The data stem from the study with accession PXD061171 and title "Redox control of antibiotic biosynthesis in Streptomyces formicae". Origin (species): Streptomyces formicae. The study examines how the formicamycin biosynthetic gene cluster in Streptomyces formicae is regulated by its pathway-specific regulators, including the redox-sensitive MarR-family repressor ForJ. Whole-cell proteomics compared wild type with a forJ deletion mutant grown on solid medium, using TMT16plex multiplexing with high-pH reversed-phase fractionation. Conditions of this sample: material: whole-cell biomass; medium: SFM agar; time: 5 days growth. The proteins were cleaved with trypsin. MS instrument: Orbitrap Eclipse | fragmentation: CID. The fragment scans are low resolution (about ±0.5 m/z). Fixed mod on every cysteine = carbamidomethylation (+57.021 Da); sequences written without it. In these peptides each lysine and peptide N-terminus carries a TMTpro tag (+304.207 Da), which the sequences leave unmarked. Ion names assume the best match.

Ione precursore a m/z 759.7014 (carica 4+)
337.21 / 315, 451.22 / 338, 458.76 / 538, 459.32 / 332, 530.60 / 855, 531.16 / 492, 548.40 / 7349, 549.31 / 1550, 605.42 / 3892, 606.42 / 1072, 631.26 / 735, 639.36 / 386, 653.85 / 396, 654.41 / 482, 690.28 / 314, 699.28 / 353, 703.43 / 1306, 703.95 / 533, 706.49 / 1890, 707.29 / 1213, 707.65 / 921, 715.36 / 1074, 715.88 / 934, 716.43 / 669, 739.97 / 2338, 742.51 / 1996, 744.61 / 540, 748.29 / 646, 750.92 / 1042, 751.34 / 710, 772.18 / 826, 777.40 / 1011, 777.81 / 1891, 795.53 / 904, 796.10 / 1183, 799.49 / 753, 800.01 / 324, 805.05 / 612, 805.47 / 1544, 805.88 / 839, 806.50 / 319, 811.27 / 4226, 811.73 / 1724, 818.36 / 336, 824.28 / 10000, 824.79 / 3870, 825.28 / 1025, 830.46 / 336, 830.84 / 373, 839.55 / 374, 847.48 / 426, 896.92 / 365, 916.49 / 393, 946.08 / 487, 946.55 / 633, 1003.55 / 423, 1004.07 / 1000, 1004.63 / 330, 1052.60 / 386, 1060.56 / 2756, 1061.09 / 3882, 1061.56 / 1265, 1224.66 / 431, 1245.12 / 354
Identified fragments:
ion	m/z
y1	451.22
y2	548.40
y3	605.42
y4	706.49
y6	916.49
b7++	703.43
b9++	795.53
b12++	946.08
b13++	1004.07
b14++	1061.09
y2 M+1	549.31
y3 M+1	606.42
Peptide call: LKDVEIVLASDVDNPLTGPK
P(correct): 99%
Could also be: none found
PTMs: only the fixed ones
Monoisotopic mass: 3034.7736 Da
Precursor mass error: +1.0 ppm
Share of listed intensity explained: 30%
Cleavages seen: 9 of 19
Organism: Streptomyces formicae
Neutral mass: 3034.776 Da